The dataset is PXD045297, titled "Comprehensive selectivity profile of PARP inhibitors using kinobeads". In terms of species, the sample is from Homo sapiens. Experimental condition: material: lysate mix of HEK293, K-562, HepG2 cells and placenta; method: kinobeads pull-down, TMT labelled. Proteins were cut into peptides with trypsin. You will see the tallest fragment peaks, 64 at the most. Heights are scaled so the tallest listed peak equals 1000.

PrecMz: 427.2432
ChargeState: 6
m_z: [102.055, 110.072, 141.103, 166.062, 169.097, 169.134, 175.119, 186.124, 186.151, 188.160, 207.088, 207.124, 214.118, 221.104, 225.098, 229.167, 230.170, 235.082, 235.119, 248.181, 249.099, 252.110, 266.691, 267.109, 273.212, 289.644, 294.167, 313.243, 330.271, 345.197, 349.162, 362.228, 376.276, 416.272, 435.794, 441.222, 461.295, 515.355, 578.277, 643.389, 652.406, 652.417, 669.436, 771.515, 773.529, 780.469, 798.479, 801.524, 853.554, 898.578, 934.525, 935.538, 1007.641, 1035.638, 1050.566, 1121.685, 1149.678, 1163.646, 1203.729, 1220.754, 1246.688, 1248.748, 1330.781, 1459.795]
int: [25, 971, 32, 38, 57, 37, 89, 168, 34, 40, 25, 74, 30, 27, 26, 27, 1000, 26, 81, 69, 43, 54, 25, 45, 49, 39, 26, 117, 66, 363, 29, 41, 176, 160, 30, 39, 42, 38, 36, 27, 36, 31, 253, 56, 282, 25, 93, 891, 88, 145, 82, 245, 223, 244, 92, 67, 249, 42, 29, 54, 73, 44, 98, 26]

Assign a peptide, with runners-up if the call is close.
(+229.16)-DVK(+229.16)PHNVM(+15.99)IDHEHRK(+229.16)
How sure: almost certain

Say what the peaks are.
imm E: 102.055
imm H: 110.072
int NV-CO: 186.124
int PH-CO: 207.124
int NV: 214.118
intact tag: 230.170
int PH: 235.119
int HE-H2O: 249.099
int HN: 252.110
y2 2+: 266.691
int HE: 267.109
int HR: 294.167
b1: 345.197
int PHN: 349.162
y1: 376.276
a2: 416.272
y2-NH3: 515.355
y3-NH3: 652.406
y3: 669.436
a3: 773.529
y4-H2O: 780.469
y4: 798.479
b3: 801.524
b4: 898.578
y5: 935.538
a5: 1007.641
b5: 1035.638
y6: 1050.566
a6: 1121.685
b6: 1149.678
y7: 1163.646
a7: 1220.754
y8-CH4SO: 1246.688
b7: 1248.748
y10-CH4SO: 1459.795

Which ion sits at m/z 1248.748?
m/z 1248.748 is identified as b7, representing the first 7 residues (DVKPHNV), charge 1+.

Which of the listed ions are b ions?
b1, b3, b4, b5, b6 and b7.

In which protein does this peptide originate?
Casein kinase II subunit alpha (CSNK2A1, P68400), residues 156 to 170 (shared; other genes: 1).

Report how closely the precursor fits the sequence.
The calculated m/z is 427.2432, so the error is 0.0 ppm.